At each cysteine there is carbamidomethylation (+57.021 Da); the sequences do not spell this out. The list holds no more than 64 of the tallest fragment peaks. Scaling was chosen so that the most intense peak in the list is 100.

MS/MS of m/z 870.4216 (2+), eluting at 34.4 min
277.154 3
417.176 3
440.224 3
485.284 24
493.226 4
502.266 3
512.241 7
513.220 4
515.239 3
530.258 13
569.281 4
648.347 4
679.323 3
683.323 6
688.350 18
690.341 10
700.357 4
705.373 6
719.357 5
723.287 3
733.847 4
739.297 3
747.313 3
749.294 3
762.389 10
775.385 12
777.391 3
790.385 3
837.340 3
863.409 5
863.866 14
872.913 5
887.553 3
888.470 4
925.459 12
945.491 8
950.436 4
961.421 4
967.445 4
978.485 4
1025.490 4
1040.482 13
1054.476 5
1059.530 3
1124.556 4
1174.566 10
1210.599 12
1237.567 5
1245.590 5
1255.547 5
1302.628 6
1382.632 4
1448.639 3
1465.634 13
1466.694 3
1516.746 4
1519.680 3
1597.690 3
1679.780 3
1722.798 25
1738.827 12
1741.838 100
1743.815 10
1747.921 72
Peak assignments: 417.176 (b4), 485.284 (y4), 502.266 (a5), 512.241 (b5-H2O), 530.258 (b5), 648.347 (y5), 683.323 (b7-NH3), 688.350 (y6-NH3), 700.357 (b7), 705.373 (y6), 719.357 (y13 2+), 762.389 (y7), 925.459 (y8), 961.421 (b9-NH3), 1040.482 (y9), 1210.599 (y11), 1237.567 (b12-H2O), 1255.547 (b12), 1448.639 (b14-H2O)
Candidates, best first:
- SNTNLGLDYGGYPNVR - 0.99
Mods: none; Molecular formula: C75H114N22O26; Precursor mass error: +0.7 ppm; Explained intensity: 28%; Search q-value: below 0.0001; Observed mass: 1738.829 Da; Residues the ladder does not order: S1-T3, G6-L7, P13-R16
Further peaks fit a co-eluting peptide: YLYGADNGLSPSDIEK [z=2] - 277.154 (b2), 775.385 (y7), 888.470 (y8), 945.491 (y9), 1059.530 (y10), 1174.566 (y11), 1245.590 (y12), 1302.628 (y13)

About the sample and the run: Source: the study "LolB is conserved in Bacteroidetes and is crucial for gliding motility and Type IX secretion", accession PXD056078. The sample under study is from Flavobacterium johnsoniae. The proteins were cleaved with trypsin. What were the spectra measured on? timsTOF Pro.